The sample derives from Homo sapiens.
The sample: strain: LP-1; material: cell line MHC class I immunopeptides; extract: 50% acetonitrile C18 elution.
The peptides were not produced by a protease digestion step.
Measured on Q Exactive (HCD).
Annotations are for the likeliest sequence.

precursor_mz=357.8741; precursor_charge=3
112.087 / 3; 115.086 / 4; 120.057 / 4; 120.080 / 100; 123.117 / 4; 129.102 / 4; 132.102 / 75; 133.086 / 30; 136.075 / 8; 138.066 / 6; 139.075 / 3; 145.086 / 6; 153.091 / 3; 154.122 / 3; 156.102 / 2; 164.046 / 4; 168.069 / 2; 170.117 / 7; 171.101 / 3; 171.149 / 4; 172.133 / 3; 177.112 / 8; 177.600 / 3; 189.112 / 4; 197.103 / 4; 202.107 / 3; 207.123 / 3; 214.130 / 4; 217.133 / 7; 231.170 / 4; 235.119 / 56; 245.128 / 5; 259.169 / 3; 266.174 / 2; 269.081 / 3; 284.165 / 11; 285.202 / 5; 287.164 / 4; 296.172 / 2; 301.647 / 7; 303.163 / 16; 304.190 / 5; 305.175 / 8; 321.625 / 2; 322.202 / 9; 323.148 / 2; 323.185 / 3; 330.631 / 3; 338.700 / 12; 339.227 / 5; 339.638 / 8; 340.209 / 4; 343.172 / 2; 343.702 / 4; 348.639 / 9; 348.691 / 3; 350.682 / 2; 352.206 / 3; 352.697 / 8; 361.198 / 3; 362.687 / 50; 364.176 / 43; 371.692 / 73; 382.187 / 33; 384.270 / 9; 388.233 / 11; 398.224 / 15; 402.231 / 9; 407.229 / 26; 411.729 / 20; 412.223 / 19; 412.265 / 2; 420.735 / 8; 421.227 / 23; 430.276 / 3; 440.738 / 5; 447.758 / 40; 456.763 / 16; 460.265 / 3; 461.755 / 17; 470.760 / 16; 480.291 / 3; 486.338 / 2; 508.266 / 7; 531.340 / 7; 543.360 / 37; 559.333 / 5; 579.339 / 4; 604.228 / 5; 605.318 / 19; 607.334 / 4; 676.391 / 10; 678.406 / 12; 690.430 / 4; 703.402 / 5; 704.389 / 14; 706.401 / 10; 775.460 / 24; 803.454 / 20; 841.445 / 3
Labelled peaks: 112.09 Imm-R-NH3 | 120.08 Imm-F | 132.10 y1 | 207.12 a2 | 214.13 internal-GR | 217.13 internal-PF-CO | 231.17 y2 | 235.12 b2 | 245.13 internal-PF | 361.20 internal-FGR | 362.69 b6-H2O²⁺ | 364.18 b3-H2O | 371.69 b6²⁺ | 382.19 b3 | 412.22 b7-H2O²⁺ | 412.27 internal-GRVV | 421.23 b7²⁺ | 460.27 internal-FGRV | 461.76 b8-H2O²⁺ | 470.76 b8²⁺ | 486.34 y4 | 508.27 internal-FFGR | 543.36 y5 | 605.32 internal-PFFGR | 690.43 y6 | 704.39 internal-PFFGRV | 841.45 b7
Match: HPFFGRVVL (99%)
Modified residues: none | Elemental formula: C53H78N14O10 | Monoisotopic mass: 1070.6025 Da | Precursor mass error: -1.9 ppm | Protein's organism: Homo sapiens | Neutral mass: 1070.600 Da